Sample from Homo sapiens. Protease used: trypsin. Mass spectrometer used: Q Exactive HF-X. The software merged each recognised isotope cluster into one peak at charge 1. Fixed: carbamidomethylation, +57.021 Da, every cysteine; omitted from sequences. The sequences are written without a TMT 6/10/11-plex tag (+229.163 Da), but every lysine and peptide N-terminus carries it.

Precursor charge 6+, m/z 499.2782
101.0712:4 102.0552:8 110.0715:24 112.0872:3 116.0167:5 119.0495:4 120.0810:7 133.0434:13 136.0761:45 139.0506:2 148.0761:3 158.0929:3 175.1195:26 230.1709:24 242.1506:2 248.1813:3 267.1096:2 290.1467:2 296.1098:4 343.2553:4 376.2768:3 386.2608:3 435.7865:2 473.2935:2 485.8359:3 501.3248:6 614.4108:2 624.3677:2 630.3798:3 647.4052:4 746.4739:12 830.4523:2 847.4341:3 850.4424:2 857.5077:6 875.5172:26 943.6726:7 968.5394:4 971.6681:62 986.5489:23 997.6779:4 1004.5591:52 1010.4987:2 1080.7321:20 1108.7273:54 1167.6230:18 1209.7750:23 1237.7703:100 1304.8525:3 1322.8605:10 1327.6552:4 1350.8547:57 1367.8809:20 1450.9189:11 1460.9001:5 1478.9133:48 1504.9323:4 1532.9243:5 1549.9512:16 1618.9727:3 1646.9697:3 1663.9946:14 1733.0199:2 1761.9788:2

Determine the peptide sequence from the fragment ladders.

The precursor m/z of 499.2782 at charge 6+ translates to a neutral mass of 2989.626 Da.

y ions: C-terminus first, starting mass water plus a proton (19.018):
y1 175.1195: +156.1017 = R
y2 290.1467: +115.0272 = D
y3 647.4052: +357.2585 = K(+229.16)
y4 746.4739: +99.0687 = V
y5 875.5172: +129.0433 = E
y6 1004.5591: +129.0419 = E
y7 1167.6230: +163.0639 = Y
y8 1327.6552: +160.0322 = C(+57.02)
How far from the last y ion to MH+? 1662.98 = an unresolved gap

b ladder, read from the N-terminal end, beginning with a proton (1.007):
b1 343.2553: +342.2480 = L/I with the terminal +229.16
b3 501.3248: +158.0695 = possibly A + S, or G + T
b4 614.4108: +113.0860 = L/I
b5 971.6681: +357.2573 = K(+229.16)
b6 1108.7273: +137.0592 = H
b7 1237.7703: +129.0430 = E
b8 1350.8547: +113.0844 = L/I
b9 1478.9133: +128.0586 = Q
b10 1549.9512: +71.0379 = A
b11 1663.9946: +114.0434 = N

The steps fix L[158.0695 Da]LKHELQANCYEEVKDR, where a mass stands for residues that they leave open. Mass does not tell L from I, so L stands for either.

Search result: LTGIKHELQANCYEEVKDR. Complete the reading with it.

TG weighs 158.069, for the gap of 158.0695.
Total: 2989.626 Da calculated, 2989.626 Da from the precursor.

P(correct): 99%
Ion assignments: 1237.7703 = b7, 971.6681 = b5, 1350.8547 = b8, 1108.7273 = b6, 1004.5591 = y6, 1478.9133 = b9, 136.0761 = Imm-Y, 175.1195 = y1, 875.5172 = y5, 230.1709 = tag ion, 110.0715 = Imm-H, 1209.7750 = a7, 986.5489 = y6-H2O, 1080.7321 = a6, 1167.6230 = y7, 1549.9512 = b10, 1663.9946 = b11, 133.0434 = Imm-C(cam), 746.4739 = y4, 1450.9189 = a9, 1322.8605 = a8, 102.0552 = Imm-E, 943.6726 = a5, 857.5077 = y5-H2O, 501.3248 = b3, 1460.9001 = b9-H2O, 1532.9243 = b10-NH3, 647.4052 = y3, 343.2553 = b1, 1327.6552 = y8, 101.0712 = Imm-Q, 158.0929 = y1-NH3, 630.3798 = y3-NH3, 1646.9697 = b11-NH3, 112.0872 = Imm-R-NH3, 624.3677 = internal KHE, 614.4108 = b4, 1010.4987 = y14++, 267.1096 = internal HE, 290.1467 = y2, 473.2935 = internal KD, 242.1506 = internal LQ